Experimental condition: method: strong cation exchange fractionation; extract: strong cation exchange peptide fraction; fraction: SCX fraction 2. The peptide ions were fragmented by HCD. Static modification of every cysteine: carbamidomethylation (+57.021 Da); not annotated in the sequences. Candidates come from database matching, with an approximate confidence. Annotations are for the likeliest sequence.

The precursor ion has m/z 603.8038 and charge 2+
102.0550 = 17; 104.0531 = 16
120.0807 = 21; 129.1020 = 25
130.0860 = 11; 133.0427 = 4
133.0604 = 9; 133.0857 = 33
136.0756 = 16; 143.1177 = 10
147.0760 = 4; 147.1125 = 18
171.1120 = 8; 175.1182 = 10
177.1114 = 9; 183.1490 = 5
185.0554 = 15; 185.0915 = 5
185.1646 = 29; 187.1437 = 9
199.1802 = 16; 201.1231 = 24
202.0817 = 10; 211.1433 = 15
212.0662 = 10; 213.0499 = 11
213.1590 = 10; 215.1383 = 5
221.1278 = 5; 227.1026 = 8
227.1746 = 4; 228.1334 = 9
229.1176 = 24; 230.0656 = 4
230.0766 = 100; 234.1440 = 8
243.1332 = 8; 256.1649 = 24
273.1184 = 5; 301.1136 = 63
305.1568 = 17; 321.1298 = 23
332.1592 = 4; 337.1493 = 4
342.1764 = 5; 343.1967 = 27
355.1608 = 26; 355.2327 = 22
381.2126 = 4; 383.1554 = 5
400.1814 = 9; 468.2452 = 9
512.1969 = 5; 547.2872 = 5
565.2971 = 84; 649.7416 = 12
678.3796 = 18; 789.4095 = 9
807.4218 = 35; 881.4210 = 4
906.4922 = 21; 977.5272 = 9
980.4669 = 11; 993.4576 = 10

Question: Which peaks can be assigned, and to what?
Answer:
147.1125 y1+
234.1440 y2+
381.2126 y3+
468.2452 y4+
565.2971 y5+
678.3796 y6+
807.4218 y7+
906.4922 y8+
977.5272 y9+
230.0766 b2+
301.1136 b3+
400.1814 b4+
129.1020 y1-H2O+
130.0860 y1-NH3+
547.2872 y5-H2O+
789.4095 y7-H2O+
212.0662 b2-H2O+
213.0499 b2-NH3+
383.1554 b4-NH3+
512.1969 b5-NH3+
202.0817 a2+
273.1184 a3+
143.1177 AV-CO internal
171.1120 AV internal
183.1490 IP-CO internal
185.0915 PS internal
201.1231 VE-CO internal
211.1433 IP internal
215.1383 EI-CO internal
229.1176 VE internal
243.1332 EI internal
332.1592 PSF internal
102.0550 immonium E
120.0807 immonium F

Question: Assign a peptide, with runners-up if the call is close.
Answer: DNAVEIPSFSK, probability 0.99

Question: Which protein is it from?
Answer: WD repeat and HMG-box DNA-binding protein 1 (WDHD1, O75717), residues 341 to 351.

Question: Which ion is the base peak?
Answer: The peak at m/z 230.0766 belongs to b2+, i.e. the first 2 residues (DN), charge 1+.

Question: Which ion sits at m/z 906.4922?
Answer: Peak at m/z 906.4922, assigned y8+: the last 8 residues (VEIPSFSK), charge 1+.